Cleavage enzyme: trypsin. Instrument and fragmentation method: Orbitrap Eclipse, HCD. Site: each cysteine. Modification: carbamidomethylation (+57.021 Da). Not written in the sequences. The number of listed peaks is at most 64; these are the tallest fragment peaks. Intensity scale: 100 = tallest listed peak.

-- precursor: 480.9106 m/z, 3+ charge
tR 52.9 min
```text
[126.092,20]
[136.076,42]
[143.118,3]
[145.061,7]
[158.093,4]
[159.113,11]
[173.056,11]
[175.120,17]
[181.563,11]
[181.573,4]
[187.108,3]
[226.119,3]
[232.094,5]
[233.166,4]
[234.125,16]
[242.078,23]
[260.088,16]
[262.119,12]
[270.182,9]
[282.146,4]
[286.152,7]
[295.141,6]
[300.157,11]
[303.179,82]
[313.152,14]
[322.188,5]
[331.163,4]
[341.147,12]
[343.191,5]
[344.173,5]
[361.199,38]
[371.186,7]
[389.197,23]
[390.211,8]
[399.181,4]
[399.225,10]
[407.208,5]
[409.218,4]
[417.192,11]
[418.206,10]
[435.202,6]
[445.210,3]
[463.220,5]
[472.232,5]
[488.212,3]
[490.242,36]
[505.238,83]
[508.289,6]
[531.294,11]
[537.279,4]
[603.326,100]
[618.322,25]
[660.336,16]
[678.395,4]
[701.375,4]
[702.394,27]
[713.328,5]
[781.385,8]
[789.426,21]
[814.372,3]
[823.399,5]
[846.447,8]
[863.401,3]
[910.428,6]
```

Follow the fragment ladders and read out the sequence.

The precursor, m/z 480.9106 with charge state 3+, has neutral mass 1439.710 Da.

Reading from the C-terminal end, the y series starts at water plus a proton (19.018):
y1 175.120: +156.102 = R
y2 303.179: +128.059 = Q
y3 418.206: +115.027 = D
y4 505.238: +87.032 = S
y5 618.322: +113.084 = L/I
y6 781.385: +163.063 = Y
y7 910.428: +129.043 = E
From the last y ion up to MH+: 530.29 = a gap of unknown composition

Reading the b ions from the N-terminus, with a proton (1.007) as the start:
b2 262.119: +261.112 = possibly F + N
b4 531.294: +269.175 = possibly L/I + R
b5 660.336: +129.042 = E
b6 823.399: +163.063 = Y

Combined: <261.112><269.175>EYLSDQR. These steps give only the mass of each gap. L = Leu or Ile.

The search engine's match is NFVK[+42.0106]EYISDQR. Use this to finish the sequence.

NF accounts for the 261.112 gap (calc. 261.111).
VK[+42.0106] accounts for the 269.175 gap (calc. 269.174).
Total: 1439.704 Da calculated, 1439.710 Da from the precursor.

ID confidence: 0.99
Identified fragments: 175.120 = y1, 303.179 = y2, 418.206 = y3, 505.238 = y4, 618.322 = y5, 781.385 = y6, 910.428 = y7, 262.119 = b2, 531.294 = b4, 660.336 = b5, 823.399 = b6, 158.093 = y1-NH3, 286.152 = y2-NH3, 488.212 = y4-NH3, 234.125 = a2, 399.225 = internal VK[+42.0106]E, 445.210 = internal K[+42.0106]EY-H2O, 463.220 = internal K[+42.0106]EY, 126.092 = imm. K(ac)-NH3, 136.076 = imm. Y, 143.118 = imm. K(ac)